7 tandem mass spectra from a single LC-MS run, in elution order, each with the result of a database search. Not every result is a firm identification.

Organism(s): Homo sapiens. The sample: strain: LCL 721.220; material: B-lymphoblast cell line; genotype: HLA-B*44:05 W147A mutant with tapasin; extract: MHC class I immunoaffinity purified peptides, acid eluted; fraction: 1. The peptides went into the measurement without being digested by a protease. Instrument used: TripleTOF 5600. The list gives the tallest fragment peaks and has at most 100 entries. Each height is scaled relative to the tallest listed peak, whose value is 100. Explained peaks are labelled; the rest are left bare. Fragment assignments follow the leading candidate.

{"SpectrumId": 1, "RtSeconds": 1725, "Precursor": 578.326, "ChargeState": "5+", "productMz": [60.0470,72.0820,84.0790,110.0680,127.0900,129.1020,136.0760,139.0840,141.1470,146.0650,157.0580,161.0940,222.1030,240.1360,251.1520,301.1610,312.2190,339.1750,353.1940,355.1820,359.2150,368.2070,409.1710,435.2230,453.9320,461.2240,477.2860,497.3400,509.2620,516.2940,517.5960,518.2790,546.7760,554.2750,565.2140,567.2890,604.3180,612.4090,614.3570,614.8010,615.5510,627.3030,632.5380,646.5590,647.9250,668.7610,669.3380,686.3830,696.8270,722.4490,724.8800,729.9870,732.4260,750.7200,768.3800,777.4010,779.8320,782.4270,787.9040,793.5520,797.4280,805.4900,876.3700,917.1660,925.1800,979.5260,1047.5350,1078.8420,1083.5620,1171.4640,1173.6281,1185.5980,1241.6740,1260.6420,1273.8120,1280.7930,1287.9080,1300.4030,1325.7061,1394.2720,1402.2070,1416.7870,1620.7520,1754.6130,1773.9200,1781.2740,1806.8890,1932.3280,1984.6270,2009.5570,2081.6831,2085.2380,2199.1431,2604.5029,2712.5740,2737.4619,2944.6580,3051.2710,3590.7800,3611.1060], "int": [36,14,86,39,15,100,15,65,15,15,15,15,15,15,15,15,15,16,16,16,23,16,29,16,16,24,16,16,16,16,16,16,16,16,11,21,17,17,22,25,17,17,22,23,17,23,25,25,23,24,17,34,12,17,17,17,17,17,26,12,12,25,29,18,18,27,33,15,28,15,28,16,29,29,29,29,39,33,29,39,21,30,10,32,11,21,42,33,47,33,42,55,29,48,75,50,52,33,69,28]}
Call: unassigned
Precursor neutral mass: 2886.594 Da

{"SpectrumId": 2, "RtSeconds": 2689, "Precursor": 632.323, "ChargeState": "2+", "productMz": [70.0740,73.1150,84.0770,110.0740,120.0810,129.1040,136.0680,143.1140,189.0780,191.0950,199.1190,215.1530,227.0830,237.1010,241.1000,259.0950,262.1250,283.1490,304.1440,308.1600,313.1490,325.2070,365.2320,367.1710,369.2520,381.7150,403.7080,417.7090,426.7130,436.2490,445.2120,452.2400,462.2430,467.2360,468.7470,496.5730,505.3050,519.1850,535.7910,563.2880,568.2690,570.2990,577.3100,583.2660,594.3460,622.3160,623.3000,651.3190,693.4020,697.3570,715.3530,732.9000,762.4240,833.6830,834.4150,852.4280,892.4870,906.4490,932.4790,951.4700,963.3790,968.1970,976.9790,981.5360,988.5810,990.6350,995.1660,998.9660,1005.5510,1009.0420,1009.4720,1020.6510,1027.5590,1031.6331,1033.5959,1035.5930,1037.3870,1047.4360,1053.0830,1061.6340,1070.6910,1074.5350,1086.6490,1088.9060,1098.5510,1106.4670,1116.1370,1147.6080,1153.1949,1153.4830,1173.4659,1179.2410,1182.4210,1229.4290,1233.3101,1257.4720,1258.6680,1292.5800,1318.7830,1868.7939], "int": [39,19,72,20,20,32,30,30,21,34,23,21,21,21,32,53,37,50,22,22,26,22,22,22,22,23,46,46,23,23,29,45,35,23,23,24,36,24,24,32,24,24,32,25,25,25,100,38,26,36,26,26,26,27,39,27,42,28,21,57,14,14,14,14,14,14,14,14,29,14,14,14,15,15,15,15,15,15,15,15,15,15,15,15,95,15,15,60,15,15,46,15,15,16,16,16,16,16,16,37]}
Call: none found
Precursor neutral mass: 1262.631 Da

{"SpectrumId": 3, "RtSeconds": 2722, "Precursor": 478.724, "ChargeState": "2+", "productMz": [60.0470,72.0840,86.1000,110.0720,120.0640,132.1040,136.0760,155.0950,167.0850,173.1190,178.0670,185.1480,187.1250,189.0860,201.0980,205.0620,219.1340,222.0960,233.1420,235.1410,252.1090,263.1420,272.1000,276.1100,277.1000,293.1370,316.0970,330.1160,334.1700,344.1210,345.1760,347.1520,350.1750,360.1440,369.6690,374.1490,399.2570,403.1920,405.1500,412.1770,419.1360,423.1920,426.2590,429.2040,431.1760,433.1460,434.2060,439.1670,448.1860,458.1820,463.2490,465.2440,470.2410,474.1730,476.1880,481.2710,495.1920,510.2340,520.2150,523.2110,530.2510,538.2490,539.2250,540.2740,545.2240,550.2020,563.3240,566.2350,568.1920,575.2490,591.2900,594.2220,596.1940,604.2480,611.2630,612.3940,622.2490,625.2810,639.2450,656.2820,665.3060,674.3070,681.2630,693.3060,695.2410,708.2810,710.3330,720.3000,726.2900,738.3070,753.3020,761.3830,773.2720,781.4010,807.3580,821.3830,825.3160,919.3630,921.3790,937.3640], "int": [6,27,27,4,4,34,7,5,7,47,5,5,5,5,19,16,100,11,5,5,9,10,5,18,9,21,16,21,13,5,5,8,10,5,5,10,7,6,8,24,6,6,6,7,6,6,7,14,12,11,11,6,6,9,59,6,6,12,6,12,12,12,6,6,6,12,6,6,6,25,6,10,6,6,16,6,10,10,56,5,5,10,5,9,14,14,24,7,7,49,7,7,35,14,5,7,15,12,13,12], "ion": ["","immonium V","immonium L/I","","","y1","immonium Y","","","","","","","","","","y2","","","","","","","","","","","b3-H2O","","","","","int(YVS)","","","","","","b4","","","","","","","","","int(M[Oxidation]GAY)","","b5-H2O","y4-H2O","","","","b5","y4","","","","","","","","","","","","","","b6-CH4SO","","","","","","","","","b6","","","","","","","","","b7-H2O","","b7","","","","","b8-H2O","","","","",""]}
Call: AEM[Oxidation]GAYVSL
Match probability: 0.70
Lower-ranked matches: -
Precursor neutral mass: 955.433 Da

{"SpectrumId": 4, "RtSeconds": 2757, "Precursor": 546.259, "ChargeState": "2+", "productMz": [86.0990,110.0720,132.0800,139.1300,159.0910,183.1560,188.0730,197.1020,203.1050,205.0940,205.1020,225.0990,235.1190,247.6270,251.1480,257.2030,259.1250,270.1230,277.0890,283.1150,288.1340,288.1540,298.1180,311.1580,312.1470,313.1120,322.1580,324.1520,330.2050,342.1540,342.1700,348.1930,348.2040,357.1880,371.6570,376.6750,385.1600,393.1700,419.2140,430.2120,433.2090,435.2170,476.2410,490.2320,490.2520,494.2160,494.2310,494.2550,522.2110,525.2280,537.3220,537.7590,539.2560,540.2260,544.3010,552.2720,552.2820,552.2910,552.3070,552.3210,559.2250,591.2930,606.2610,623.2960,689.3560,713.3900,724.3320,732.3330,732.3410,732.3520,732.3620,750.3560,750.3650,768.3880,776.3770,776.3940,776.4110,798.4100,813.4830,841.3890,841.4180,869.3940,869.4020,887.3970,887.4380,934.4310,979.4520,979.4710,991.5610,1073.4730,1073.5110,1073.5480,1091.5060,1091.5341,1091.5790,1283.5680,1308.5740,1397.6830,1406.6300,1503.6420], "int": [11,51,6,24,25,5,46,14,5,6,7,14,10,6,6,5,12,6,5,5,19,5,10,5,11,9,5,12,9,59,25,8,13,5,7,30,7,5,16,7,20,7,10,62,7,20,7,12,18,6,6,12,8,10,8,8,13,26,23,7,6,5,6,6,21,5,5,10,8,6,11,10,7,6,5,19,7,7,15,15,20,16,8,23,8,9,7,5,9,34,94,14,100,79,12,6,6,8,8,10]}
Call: unknown
Precursor neutral mass: 1090.503 Da

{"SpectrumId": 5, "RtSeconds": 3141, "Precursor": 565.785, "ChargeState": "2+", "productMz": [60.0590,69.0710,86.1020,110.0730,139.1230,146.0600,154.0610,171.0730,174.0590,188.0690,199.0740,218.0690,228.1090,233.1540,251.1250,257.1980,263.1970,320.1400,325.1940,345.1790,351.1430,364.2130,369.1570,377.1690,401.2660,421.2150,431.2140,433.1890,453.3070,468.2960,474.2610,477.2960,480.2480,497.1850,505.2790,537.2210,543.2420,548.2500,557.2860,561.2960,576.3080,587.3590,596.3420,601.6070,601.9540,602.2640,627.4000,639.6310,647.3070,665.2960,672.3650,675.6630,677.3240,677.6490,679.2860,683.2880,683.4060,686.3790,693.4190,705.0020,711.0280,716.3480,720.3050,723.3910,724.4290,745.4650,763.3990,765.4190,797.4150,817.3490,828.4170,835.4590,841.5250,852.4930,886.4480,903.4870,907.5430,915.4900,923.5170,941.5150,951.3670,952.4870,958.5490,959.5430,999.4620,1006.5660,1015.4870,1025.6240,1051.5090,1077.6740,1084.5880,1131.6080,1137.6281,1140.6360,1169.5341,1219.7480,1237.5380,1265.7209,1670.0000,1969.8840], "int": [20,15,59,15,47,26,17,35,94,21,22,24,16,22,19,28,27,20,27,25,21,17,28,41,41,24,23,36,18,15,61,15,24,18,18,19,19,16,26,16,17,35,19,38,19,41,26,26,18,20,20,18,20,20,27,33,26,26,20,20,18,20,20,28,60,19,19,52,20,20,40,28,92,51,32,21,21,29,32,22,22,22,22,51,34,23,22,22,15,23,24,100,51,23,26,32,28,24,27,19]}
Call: no reliable match
Precursor neutral mass: 1129.555 Da

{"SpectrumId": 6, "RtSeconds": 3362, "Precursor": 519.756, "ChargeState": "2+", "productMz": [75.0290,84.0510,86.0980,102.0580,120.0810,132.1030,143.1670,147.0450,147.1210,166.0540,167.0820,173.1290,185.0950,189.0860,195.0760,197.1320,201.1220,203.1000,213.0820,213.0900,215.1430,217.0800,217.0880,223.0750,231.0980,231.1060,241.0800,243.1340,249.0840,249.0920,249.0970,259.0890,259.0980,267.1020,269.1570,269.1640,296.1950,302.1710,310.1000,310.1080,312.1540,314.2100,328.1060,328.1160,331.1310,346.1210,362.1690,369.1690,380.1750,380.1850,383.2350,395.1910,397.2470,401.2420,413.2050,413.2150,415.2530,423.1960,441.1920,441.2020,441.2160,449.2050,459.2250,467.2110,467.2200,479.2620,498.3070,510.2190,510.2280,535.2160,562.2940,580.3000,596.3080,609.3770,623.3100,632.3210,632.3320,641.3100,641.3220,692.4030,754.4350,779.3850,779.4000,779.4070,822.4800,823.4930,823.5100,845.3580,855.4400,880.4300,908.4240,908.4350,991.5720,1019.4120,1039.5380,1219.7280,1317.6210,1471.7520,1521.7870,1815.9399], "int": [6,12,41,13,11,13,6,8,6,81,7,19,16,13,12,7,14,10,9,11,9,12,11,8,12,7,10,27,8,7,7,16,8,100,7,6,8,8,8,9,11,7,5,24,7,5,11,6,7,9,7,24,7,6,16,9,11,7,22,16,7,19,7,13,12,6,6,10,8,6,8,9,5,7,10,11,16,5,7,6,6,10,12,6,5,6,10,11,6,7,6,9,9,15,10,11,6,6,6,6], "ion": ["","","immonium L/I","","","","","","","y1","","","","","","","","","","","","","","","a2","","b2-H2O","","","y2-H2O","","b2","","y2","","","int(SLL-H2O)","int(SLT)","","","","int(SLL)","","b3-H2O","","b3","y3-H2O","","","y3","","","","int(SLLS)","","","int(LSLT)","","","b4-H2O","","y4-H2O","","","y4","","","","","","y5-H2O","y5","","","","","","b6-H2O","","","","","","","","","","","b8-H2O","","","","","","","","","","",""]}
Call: EESLLSLTM[Oxidation]
Match probability: 0.99
Lower-ranked matches: -
Elemental formula: C43H75N9O18S | Backbone bonds with an ion: 7 of 8 | Precursor neutral mass: 1037.497 Da

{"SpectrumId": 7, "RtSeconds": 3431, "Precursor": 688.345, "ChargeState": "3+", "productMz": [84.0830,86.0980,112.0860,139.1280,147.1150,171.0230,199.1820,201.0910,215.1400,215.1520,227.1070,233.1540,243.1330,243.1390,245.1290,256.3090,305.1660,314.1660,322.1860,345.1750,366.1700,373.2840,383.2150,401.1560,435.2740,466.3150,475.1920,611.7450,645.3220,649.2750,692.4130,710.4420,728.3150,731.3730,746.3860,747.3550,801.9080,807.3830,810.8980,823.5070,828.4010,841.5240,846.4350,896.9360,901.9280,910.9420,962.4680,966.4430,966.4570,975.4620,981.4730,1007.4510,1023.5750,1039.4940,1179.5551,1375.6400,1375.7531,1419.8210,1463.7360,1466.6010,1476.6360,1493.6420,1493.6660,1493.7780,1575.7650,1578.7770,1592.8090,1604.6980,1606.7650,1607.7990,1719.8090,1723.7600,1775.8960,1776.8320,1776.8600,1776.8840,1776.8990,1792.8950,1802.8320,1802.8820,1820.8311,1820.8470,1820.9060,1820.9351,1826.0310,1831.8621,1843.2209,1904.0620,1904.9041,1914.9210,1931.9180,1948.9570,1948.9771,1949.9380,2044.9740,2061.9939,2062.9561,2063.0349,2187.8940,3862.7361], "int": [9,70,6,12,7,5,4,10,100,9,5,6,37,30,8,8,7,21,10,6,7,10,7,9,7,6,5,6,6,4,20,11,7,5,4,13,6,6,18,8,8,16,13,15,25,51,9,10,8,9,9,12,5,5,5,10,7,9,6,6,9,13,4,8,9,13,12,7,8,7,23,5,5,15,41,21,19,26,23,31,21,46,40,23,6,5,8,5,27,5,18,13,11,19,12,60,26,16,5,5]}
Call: none found
Precursor neutral mass: 2062.013 Da